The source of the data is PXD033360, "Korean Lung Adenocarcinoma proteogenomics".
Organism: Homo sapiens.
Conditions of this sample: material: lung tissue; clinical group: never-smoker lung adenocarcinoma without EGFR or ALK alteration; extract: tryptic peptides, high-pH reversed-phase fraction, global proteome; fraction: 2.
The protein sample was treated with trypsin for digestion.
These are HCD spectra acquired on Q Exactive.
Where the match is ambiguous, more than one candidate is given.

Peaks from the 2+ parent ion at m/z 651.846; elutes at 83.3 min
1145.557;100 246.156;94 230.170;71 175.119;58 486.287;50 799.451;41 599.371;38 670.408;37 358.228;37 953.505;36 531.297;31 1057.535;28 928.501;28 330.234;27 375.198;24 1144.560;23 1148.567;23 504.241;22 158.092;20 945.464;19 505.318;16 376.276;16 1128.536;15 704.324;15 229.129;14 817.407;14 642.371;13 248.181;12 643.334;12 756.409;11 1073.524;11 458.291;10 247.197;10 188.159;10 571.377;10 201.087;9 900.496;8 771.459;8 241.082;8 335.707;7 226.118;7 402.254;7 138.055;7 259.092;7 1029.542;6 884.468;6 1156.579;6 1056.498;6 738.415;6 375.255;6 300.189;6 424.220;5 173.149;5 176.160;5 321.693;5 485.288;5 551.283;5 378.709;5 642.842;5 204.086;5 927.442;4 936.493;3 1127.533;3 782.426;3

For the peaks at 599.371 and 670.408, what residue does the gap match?
The observed gap, 71.037, agrees with the residue mass of alanine (A), 71.037.

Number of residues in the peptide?
Residues: 9.

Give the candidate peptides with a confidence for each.
[TMT6plex]-QQLAEEEAR [0.99]

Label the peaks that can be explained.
{"246.156": "y2", "230.170": "intact tag", "175.119": "y1", "486.287": "b2", "799.451": "b5", "599.371": "b3", "670.408": "b4", "358.228": "b1", "1057.535": "b7", "928.501": "b6", "330.234": "a1", "375.198": "y3", "504.241": "y4", "158.092": "y1-NH3", "945.464": "y8", "704.324": "y6", "229.129": "y2-NH3", "817.407": "y7", "643.334": "parent-NH3++", "458.291": "a2", "571.377": "a3", "201.087": "internal AE", "900.496": "a6", "771.459": "a5", "241.082": "internal EE-H2O", "259.092": "internal EE", "1029.542": "a7", "642.842": "parent-H2O++", "782.426": "b5-NH3"}

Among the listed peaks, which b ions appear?
b1, b2, b3, b4, b5, b6 and b7.

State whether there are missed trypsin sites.
Zero.

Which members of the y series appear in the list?
y1, y2, y3, y4, y6, y7 and y8.